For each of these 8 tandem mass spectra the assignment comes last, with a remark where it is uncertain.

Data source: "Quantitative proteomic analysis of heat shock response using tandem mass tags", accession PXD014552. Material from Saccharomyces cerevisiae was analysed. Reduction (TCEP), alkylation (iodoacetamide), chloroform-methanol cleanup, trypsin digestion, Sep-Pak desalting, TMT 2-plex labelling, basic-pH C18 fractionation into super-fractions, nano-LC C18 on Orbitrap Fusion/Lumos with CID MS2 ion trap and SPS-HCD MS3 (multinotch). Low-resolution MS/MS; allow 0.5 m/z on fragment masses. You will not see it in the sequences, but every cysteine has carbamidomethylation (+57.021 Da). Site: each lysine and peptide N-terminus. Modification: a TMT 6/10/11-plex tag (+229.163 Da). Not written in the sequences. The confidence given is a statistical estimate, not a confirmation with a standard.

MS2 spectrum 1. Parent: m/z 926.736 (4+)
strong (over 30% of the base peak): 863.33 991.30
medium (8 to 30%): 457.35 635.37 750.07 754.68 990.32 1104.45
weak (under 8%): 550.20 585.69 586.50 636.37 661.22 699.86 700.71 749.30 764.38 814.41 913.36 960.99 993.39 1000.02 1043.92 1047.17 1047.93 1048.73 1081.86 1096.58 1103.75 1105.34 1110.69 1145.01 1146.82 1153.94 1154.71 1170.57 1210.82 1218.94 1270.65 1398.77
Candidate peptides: unassigned

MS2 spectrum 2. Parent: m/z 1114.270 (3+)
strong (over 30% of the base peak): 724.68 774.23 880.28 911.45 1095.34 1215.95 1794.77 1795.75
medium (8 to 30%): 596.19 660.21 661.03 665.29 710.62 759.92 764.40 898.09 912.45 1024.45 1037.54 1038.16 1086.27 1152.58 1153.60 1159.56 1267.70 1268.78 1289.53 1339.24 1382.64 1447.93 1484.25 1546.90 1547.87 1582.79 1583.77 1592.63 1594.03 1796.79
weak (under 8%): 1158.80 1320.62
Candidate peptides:
- TLIEKFEQVPDSLDDQIFVCEK: 0.99
Formula: C142[13C]12H245N30[15N]3O46S
Residues the ladder does not order: T1-F6, E7-Q8, P10-D11, S12-L13, C20-K22
Ions assigned: 596.19: b6++ | 665.29: y3+ | 724.68: b8++ | 764.40: y4+ | 774.23: b9++ | 880.28: b11++ | 898.09: y13++ | 911.45: y5+ | 912.45: y5+ M+1 | 1024.45: y6+ | 1037.54: b14++ | 1086.27: b15-H2O++ | 1095.34: b15++ | 1152.58: y7+ | 1153.60: y7+ M+1 | 1159.56: b16++ | 1215.95: b17++ | 1267.70: y8+ | 1289.53: b18++ | 1382.64: y9+ | 1447.93: b8+ | 1546.90: b9+ | 1547.87: b9+ M+1 | 1582.79: y11+ | 1583.77: y11+ M+1 | 1794.77: y13+ | 1795.75: y13+ M+1

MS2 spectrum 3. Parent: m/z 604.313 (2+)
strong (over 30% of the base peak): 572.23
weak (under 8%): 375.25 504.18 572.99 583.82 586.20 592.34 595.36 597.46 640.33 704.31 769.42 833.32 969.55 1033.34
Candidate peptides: no peptide assigned

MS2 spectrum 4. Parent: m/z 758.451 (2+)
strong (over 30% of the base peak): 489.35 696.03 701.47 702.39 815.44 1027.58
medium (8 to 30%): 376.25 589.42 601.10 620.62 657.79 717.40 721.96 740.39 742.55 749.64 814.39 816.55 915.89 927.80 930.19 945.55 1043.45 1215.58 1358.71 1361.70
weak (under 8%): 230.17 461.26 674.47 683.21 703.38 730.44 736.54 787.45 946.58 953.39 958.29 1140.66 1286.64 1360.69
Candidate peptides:
- ACQLLPDLK: 0.99
Formula: C62[13C]8H120N14[15N]2O18S
Residues the ladder does not order: P6-D7
Ions assigned: 376.25: y1+ | 461.26: b2+ | 489.35: y2+ | 589.42: b3+ | 674.47: a4+ | 701.47: y4+ | 749.64: precursor-H2O++ | 787.45: a5+ | 814.39: y5+ | 815.44: b5+ | 816.55: b5+ M+1 | 927.80: y6+ | 1027.58: b7+ | 1140.66: b8+ | 1215.58: y8+

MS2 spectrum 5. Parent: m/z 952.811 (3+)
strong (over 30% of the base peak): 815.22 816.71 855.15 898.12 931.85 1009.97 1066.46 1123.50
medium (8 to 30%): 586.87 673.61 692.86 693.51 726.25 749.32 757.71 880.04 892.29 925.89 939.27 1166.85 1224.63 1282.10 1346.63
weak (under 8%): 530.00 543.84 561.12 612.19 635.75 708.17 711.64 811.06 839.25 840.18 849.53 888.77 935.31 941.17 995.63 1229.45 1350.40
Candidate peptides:
- NKKNPDEDEFLINSDDEM(ox): 0.99
Formula: C113[13C]12H197N26[15N]3O44S
Residues the ladder does not order: N1-K3, N4-D6, E9-L11
Ions assigned: 530.00: b3++ | 586.87: b4++ or b9+++ | 612.19: y5+ | 673.61: b11+++ or a2+ | 692.86: b6++ | 708.17: y6-H2O+ | 726.25: y6+ | 749.32: b13+++ | 757.71: b7++ | 815.22: b8++ | 816.71: b15+++ | 839.25: y7+ | 855.15: b16+++ | 898.12: b17+++ | 935.31: y8-NH3+ | 1009.97: b11++ | 1066.46: b12++ | 1123.50: b13++ | 1166.85: b14++ | 1224.63: b15++ | 1282.10: b16++ | 1346.63: b17++

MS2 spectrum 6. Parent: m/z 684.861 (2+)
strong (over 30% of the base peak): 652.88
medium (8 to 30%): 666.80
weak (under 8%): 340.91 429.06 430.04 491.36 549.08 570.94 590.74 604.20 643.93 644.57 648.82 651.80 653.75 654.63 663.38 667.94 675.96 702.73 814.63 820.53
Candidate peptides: not identified

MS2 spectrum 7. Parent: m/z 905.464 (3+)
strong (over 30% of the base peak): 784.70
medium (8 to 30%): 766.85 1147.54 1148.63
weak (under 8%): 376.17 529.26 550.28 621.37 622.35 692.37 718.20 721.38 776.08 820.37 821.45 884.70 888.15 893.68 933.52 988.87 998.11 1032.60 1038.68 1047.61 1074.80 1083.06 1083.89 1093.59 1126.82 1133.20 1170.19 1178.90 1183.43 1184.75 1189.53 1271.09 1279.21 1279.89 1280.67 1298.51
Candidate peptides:
- EGLYQLVDIRDSSCQGNVIYR: 0.99
Formula: C114[13C]4H189N32[15N]O38S
Residues the ladder does not order: E1-L3, L6-V7, I9-R10, S12-Q15, G16-N17, V18-R21
Ions assigned: 529.26: b3+ | 550.28: y4+ | 692.37: b4+ | 721.38: y6+ | 766.85: b11++ | 784.70: y13++ | 820.37: b5+ | 1032.60: b7+ | 1083.06: b17++ | 1147.54: b8+ | 1148.63: b8+ M+1 | 1183.43: y10+ | 1298.51: y11+

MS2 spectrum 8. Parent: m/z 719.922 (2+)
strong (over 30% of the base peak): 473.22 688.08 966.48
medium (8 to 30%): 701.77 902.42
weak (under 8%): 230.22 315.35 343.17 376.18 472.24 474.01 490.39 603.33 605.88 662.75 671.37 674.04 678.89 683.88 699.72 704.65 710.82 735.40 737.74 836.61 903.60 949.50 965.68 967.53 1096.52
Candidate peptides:
- LFLTM(ox)DPK: 0.99
Formula: C61[13C]8H113N11[15N]2O17S
Residues the ladder does not order: T4-D6
Ions assigned: 343.17: b1+ | 376.18: y1+ | 472.24: b2-H2O+ | 473.22: y2+ | 490.39: b2+ | 603.33: b3+ | 710.82: precursor-H2O++ | 966.48: b6+ | 967.53: b6+ M+1 | 1096.52: y7+